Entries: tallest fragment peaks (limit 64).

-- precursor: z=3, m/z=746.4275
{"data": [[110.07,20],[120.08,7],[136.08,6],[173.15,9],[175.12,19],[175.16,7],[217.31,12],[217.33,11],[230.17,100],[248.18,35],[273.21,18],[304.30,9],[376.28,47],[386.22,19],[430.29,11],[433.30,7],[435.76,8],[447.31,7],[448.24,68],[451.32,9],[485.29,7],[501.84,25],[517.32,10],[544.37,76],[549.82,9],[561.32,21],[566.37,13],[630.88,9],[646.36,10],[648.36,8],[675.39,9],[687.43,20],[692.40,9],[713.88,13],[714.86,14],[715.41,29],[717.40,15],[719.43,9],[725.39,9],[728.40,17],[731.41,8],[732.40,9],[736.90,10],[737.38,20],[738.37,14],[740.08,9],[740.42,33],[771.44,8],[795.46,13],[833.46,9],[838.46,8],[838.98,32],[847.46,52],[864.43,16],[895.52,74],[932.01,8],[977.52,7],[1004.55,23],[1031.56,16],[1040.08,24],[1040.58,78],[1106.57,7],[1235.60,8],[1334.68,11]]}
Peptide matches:
* (+229.16)-W(+31.99)LSSEIEETK(+229.16)PAK(+229.16), 0.90
Share of listed intensity explained: 54%
Bonds covered: 11 of 12
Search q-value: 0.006
Assignments: 230.17 tag ion, 376.28 y(1), 430.29 y(2)-NH3, 447.31 y(2), 448.24 b(1), 451.32 y(4)++, 501.84 y(5)++, 544.37 y(3), 561.32 b(2), 566.37 y(6)++, 630.88 y(7)++, 648.36 b(3), 687.43 y(8)++, 717.40 internal EETK(+229.16), 740.42 precursor-H2O+++, 795.46 y(10)++, 838.46 b(10)-H2O++, 838.98 y(11)++, 847.46 b(10)++, 864.43 b(5), 895.52 y(12)++, 977.52 b(6), 1106.57 b(7), 1235.60 b(8)

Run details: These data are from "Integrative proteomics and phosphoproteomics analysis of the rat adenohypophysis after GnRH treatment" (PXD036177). The sample comes from Rattus norvegicus. Conditions of this sample: material: adenohypophysis; multiplexed conditions: negative control and GnRH (gonadorelin) treated. The proteins were cleaved with trypsin. Instrument: Q Exactive HF (fragmentation by HCD).